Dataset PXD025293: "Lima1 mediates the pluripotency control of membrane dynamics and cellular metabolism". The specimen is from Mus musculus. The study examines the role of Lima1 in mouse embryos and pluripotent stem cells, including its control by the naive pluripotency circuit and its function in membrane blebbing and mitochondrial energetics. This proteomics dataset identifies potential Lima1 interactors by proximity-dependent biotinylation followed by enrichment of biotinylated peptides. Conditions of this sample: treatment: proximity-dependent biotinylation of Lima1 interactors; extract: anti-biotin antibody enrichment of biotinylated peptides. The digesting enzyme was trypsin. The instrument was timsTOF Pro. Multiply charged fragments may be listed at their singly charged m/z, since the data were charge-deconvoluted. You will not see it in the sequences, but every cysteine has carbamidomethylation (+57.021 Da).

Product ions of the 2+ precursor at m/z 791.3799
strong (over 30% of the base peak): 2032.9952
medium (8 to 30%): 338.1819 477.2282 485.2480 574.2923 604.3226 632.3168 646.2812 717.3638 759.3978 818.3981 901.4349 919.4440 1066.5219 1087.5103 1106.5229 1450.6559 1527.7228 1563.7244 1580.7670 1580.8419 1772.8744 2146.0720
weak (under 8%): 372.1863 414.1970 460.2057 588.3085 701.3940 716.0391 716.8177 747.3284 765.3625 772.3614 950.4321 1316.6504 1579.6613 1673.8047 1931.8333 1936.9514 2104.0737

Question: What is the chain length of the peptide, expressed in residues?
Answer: Its length is 13 residues.

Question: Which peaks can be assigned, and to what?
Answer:
  818.3981 b_6+
  919.4440 b_7+
  632.3168 b_5+
  1450.6559 b_12+
  485.2480 b_4+
  901.4349 b_7-H2O+
  477.2282 y_5+
  338.1819 b_3+
  604.3226 a_5+
  1087.5103 b_8-H2O+
  646.2812 y_6-NH3+
  460.2057 y_5-NH3+
  716.8177 b_12-H2O++
  950.4321 y_8+
  372.1863 y_4-H2O+
  747.3284 y_7-NH3+

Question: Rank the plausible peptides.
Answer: SHIFFWTWSGNSL (99%)

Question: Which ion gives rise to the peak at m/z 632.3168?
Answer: What appears at m/z 632.3168 is b_5+, namely the first 5 residues (SHIFF), charge 1+.